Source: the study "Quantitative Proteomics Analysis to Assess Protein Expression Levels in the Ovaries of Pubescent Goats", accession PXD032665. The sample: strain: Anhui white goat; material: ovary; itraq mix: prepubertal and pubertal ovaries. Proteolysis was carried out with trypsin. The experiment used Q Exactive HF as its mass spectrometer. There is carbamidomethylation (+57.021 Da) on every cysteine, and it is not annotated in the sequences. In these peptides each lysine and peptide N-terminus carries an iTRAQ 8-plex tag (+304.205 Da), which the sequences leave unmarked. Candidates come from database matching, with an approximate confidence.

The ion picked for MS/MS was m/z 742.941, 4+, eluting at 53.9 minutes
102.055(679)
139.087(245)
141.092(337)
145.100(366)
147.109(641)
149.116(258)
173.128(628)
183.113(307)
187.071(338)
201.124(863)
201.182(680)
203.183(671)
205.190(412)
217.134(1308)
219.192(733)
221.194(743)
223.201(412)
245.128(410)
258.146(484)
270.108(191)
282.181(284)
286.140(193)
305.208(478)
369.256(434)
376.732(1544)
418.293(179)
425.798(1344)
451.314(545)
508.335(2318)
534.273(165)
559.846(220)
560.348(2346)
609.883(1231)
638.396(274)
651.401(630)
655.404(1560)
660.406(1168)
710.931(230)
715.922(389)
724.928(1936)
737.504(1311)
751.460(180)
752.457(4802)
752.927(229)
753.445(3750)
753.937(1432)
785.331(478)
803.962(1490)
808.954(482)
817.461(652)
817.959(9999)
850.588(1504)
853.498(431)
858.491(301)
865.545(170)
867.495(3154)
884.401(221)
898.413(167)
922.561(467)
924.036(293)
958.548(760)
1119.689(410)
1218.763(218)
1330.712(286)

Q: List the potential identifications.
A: KLPGDVTEGEVISLGLPFGK, 99%

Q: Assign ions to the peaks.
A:
102.055: E immonium
173.128: internal VT-CO
183.113: internal VT-H2O
187.071: internal EG
201.124: internal VT
217.134: internal PF-CO
245.128: internal PF
258.146: internal SLG
270.108: internal PGD
286.140: internal GEV
305.208: whole tag
369.256: b1^2
376.732: y4^2
425.798: b2^2
451.314: y1
508.335: y2
560.348: b5^2
609.883: b6^2
651.401: b7-H2O^2
655.404: y3
660.406: b7^2
715.922: b8-H2O^2
724.928: b8^2
737.504: b1
752.457: y4
753.445: b9^2
808.954: b10-H2O^2
817.959: b10^2
850.588: b2
858.491: b11-H2O^2
865.545: y5
867.495: b11^2
922.561: y6
924.036: b12^2
958.548: b13-H2O^2
1119.689: b5
1218.763: b6

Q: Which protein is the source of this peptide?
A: Polypyrimidine tract-binding protein 1 (PTBP1, A0A8C2S7S1), residues 181 to 200.

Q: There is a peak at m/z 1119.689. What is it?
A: The signal at m/z 1119.689 is annotated b5: the first 5 residues (KLPGD), charge 1+.